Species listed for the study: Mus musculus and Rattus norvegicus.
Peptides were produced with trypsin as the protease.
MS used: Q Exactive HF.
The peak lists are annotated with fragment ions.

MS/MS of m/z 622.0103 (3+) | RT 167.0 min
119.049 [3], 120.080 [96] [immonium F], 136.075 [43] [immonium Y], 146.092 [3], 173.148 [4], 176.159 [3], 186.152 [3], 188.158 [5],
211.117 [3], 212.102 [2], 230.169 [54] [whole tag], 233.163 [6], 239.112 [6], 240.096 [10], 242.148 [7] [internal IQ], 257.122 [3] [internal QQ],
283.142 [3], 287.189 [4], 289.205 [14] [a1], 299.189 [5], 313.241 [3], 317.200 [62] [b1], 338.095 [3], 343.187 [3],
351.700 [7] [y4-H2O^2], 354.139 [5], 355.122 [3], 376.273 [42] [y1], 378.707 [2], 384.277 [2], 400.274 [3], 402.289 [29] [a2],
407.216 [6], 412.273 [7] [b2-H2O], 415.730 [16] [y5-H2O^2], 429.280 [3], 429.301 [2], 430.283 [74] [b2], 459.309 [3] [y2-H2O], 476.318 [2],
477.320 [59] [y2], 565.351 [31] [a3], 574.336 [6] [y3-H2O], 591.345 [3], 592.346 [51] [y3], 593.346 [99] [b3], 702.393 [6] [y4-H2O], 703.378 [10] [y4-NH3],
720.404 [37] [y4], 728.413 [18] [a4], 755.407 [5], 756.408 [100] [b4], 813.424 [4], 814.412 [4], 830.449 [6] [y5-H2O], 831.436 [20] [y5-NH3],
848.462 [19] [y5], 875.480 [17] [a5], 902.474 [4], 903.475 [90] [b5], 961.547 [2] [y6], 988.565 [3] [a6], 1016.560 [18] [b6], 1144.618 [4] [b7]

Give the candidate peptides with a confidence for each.
1) (+229.16)-SLYYFIQQDTK(+229.16) (99%)

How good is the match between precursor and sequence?
Compared with the calculated m/z (622.0134), the error amounts to -5.0 ppm.

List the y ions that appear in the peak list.
y1, y2, y3, y4, y5 and y6.

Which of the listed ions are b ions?
b1, b2, b3, b4, b5, b6 and b7.